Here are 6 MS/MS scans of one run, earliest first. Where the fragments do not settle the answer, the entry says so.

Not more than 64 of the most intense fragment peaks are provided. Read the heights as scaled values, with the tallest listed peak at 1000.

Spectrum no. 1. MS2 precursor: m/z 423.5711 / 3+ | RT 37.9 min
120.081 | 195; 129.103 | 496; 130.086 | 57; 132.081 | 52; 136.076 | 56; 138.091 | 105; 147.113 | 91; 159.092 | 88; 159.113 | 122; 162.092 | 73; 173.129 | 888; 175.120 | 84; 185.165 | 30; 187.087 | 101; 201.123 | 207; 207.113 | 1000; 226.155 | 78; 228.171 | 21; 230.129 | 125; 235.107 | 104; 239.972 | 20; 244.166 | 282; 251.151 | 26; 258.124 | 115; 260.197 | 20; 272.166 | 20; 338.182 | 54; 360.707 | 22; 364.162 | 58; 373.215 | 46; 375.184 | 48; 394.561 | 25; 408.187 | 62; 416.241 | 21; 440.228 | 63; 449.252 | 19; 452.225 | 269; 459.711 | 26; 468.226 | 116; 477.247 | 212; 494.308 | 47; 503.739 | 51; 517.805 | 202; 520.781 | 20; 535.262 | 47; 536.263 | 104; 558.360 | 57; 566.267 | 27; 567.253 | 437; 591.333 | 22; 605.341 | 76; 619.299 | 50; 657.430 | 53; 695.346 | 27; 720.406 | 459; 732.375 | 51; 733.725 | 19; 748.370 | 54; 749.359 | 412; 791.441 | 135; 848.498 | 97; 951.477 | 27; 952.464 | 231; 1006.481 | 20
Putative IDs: {"SFSVKPEHLPK": "very high"}
Peak identities:
207.113  a2+
129.103  y1-H2O+
720.406  y6+
244.166  y2+
477.247  internal PEHL
517.805  y9++
120.081  imm F
235.107  b2+
848.498  y7+
147.113  y1+
226.155  y2-H2O+
605.341  y5-H2O+
364.162  internal PEH
130.086  y1-NH3+
494.308  y4+
394.561  y10+++
360.707  y6++
591.333  y10++
416.241  y7-NH3++

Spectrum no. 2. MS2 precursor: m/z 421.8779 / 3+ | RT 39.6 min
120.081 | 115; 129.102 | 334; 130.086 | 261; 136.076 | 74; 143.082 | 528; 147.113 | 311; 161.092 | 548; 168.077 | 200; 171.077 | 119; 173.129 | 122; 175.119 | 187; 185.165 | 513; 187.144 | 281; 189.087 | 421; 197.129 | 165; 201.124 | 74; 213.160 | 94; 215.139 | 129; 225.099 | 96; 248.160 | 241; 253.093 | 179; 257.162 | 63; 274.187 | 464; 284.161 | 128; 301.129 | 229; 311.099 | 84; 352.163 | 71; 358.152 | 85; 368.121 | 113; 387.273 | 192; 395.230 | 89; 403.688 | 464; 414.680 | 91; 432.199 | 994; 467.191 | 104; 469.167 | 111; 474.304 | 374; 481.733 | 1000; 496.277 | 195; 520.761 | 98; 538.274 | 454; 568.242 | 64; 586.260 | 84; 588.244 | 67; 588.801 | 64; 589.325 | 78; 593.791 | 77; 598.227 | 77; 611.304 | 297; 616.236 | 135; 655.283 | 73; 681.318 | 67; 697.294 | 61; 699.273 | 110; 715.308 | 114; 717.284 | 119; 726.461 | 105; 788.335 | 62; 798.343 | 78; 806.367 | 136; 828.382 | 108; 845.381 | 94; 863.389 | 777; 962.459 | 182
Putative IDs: {"YHGLDSDSIVR as its M+2 isotope": "very high"}
Peak identities:
274.187  y2+
474.304  y4+
301.129  b2+
387.273  y3+
175.119  y1+
358.152  b3+
586.260  b5+
589.325  y5+
136.076  imm Y
655.283  b6-H2O+
257.162  y2-NH3+

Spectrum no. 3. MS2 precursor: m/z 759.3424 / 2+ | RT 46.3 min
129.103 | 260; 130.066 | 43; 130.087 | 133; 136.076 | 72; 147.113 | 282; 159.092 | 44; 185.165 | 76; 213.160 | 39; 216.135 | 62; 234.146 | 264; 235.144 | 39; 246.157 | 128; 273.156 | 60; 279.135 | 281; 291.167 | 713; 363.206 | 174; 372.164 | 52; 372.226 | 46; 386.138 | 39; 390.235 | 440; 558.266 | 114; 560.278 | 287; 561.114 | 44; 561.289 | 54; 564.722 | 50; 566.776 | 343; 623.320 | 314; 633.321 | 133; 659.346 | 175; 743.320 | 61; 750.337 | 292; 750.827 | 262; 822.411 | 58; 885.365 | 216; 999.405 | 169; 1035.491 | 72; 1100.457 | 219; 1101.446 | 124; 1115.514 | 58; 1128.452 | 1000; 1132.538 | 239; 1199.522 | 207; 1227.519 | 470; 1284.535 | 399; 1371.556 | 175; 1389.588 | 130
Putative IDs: {"C(pyrocam)ELPMRDNEVGSK": "moderate"}
Peak identities:
1128.452  b9+
291.167  y3+
1227.519  b10+
390.235  y4+
1284.535  b11+
566.776  y10++
623.320  y11++
750.337  prec-H2O++
147.113  y1+
234.146  y2+
750.827  prec-NH3++
129.103  y1-H2O+
1132.538  y10+
1100.457  a9+
885.365  b7+
1199.522  a10+
1371.556  b12+
999.405  b8+
633.321  y6+
130.087  y1-NH3+
558.266  y10-NH3++
1035.491  y9+
216.135  y2-H2O+
743.320  internal PMRDNE
273.156  y3-H2O+
1115.514  y10-NH3+
564.722  b9++
372.226  y4-H2O+
386.138  b3+

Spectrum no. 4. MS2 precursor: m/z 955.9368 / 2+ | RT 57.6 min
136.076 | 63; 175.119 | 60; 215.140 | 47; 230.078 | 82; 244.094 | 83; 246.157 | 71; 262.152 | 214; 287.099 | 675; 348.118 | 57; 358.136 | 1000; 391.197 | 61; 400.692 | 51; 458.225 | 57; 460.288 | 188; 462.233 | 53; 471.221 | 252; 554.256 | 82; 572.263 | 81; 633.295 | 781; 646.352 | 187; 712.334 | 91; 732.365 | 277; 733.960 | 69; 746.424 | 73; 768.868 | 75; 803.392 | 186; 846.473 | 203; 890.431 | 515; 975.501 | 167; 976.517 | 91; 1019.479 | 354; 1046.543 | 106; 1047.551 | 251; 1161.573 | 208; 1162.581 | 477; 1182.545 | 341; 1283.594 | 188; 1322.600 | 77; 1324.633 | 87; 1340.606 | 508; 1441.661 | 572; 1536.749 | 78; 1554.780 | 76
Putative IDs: {"GGSDGPNYDAETVADTLAR as its M+2 isotope": "high"}
Peak identities:
1162.581  y11+ iso1
1047.551  y10+ iso1
1161.573  y11+
846.473  y8+
460.288  y4+
646.352  y6+
975.501  y9+
1046.543  y10+
1324.633  y12+
246.157  y2+
136.076  imm Y
175.119  y1+

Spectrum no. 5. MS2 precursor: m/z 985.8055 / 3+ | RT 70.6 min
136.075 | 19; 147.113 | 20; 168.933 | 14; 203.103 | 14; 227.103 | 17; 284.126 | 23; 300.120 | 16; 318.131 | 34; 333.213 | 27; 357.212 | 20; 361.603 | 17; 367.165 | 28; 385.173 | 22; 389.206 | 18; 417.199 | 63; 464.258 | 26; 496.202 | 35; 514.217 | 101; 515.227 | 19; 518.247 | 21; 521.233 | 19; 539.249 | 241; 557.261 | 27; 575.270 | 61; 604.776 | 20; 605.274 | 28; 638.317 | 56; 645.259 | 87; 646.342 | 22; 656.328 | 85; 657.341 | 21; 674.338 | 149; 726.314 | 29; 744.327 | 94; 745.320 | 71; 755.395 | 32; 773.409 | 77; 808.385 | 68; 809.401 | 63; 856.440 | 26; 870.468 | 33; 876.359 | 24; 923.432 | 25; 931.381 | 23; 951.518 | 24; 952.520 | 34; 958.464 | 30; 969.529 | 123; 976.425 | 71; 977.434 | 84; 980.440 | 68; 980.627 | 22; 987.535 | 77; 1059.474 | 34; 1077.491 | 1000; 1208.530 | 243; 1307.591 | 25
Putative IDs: {"TTDVTGVVTLPEGTEM(ox)VMPGDNTEMSVK as its M+1 isotope": "moderate", "TTDVTGVVTLP(ox)EGTEMVMPGDNTEMSVK as its M+1 isotope": "very low"}
The doubt is over which residue is modified.
Peak identities, assuming the first:
1077.491  y10+
1208.530  y11+
539.249  y10++
674.338  b7+
969.529  b10-H2O+
514.217  internal PEGTE
656.328  b7-H2O+
773.409  b8+
987.535  b10+
980.440  y9+
808.385  y7+
417.199  b4+
575.270  b6+
1059.474  y10-H2O+
318.131  b3+
755.395  b8-H2O+
605.274  y11++ iso1
333.213  y3+
557.261  b6-H2O+
464.258  y4+
856.440  b9-H2O+
1307.591  y12+
284.126  internal PEG
646.342  a7+
385.173  internal PEGT
518.247  b5+
604.776  y11++
147.113  y1+
357.212  internal VTGV
389.206  a4+
227.103  internal PE
300.120  b3-H2O+
203.103  b2+

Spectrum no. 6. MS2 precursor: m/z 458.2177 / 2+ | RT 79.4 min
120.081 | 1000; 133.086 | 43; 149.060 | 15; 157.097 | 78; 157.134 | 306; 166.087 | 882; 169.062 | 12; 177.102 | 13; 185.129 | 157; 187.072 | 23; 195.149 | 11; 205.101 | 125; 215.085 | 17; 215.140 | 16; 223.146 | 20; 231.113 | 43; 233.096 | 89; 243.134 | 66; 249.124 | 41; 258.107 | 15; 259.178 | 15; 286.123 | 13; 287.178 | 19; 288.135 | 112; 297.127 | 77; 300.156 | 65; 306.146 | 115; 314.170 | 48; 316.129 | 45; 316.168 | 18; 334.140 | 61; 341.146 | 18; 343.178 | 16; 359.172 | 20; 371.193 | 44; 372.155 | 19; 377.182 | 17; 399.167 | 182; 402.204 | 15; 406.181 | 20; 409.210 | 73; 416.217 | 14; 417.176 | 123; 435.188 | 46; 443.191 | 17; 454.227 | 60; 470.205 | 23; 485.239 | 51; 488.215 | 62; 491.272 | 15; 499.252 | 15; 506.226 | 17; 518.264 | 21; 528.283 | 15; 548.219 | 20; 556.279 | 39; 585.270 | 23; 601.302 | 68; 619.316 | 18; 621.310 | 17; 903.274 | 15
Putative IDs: {"ALEGFTMF": "very high"}
Peak identities:
120.081  imm F
166.087  y1+
157.134  a2+
185.129  b2+
205.101  internal TM-CO
306.146  internal GFT
288.135  internal GFT-H2O
233.096  internal TM
297.127  y2+
601.302  b6-H2O+
243.134  internal LE
300.156  internal LEG
334.140  internal EGF
314.170  b3+
435.188  internal EGFT
316.129  internal EGF-H2O
371.193  b4+
231.113  internal FT-H2O
249.124  internal FT
187.072  internal EG
518.264  b5+
619.316  b6+
215.085  internal TM-H2O
215.140  internal LE-CO
169.062  internal EG-H2O

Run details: Proteins were subjected to digestion with trypsin. Acquisition: HCD on Q Exactive.